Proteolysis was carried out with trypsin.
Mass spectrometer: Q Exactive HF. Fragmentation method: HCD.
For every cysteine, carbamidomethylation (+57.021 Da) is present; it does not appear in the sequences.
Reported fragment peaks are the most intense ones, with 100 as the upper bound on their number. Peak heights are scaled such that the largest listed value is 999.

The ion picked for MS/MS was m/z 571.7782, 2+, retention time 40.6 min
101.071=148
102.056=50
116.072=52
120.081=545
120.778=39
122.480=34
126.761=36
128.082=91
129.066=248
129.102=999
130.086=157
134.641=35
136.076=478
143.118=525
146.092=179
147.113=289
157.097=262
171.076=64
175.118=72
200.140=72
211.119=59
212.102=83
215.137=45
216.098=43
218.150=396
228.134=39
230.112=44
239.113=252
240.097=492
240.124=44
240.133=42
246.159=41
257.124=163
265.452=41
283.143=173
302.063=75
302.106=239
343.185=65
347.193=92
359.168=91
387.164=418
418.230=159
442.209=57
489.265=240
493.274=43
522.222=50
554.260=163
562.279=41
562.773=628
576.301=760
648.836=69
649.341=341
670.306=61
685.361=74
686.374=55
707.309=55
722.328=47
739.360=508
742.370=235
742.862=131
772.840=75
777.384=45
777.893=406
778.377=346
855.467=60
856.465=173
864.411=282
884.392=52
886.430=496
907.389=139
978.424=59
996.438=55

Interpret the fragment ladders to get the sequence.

Precursor: m/z 571.7782; charge: 2+; neutral mass: 1141.542 Da.

y ladder as read from the C-terminus, with water plus a proton (19.018) as the base:
y1 147.113: +128.095 = K
y2 218.150: +71.037 = A
y3 347.193: +129.043 = E
y4 418.230: +71.037 = A
y5 489.265: +71.035 = A
y6 576.301: +87.036 = S
y7 739.360: +163.059 = Y
y8 886.430: +147.070 = F
From the end of the y ladder to the whole peptide (MH+): 256.12 = tentatively Q + Q

For the b series, read from the N-terminus and start from a proton (1.007):
b2 257.124: +256.117 = tentatively Q + Q
b ion 996.438: +739.314 = a gap, not read here
From the end of the b ladder to the whole peptide (MH+, less water): 128.10 = K

Partial sequence: <gap 256.117>FYSAAEAK.

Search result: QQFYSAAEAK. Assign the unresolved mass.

Gap 256.117 -> QQ (256.117)
The peptide's calculated mass is 1141.540 Da.

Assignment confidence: 0.99
Marked peaks: y1-H2O (129.102); y6 (576.301); precursor-H2O^2+ (562.773); imm F (120.081); y7 (739.360); y8 (886.430); b2-NH3 (240.097); imm Y (136.076); b3-NH3 (387.164); y2 (218.150); y1 (147.113); b2-H2O (239.113); y5 (489.265); b2 (257.124); y4 (418.230); y1-NH3 (130.086); a1 (101.071); b8-H2O (907.389); y3 (347.193); int(SAA-H2O) (212.102); y2-H2O (200.140); b9-H2O (978.424); b6-H2O (707.309); b9 (996.438); imm E (102.056); y7-NH3 (722.328); int(SAA) (230.112)